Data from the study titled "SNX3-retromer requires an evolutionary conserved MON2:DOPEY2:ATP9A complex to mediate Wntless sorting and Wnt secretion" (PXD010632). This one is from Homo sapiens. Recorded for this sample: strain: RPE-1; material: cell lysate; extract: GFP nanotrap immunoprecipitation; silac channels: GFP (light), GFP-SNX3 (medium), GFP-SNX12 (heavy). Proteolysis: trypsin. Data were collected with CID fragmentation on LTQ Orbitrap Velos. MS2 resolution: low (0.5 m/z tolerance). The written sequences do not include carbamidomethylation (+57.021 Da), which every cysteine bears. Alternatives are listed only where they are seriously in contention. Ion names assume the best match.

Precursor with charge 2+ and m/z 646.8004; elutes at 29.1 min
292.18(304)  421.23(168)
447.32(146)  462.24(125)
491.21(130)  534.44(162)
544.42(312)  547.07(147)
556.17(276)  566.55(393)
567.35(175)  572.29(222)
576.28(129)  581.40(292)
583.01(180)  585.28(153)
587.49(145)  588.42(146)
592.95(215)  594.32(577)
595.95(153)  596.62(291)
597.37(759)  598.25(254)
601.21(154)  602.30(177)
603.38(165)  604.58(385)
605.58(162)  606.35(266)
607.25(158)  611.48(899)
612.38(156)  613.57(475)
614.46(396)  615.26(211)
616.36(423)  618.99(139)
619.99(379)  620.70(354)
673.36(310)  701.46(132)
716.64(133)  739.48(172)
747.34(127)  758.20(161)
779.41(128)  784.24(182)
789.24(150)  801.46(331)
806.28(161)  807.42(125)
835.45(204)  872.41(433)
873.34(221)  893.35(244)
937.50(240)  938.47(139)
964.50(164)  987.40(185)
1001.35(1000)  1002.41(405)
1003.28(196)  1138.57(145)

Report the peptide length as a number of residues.
10 residues in total.

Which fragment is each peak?
292.18  b2
421.23  b3
544.42  y4
602.30  b5-H2O
673.36  y5
801.46  y6
872.41  y7
873.34  y7 M+1
1001.35  y8
1002.41  y8 M+1
1138.57  b9

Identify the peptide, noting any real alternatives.
YQEAQEEIM(ox)K(+8)
Confidence: secure

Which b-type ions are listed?
b2, b3 and b9.

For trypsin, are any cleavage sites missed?
No missed sites.

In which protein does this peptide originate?
Ankycorbin (RAI14, Q9P0K7), residues 601 to 610.

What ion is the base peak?
m/z 1001.35 = y8; the last 8 residues (EAQEEIMK), charge 1+.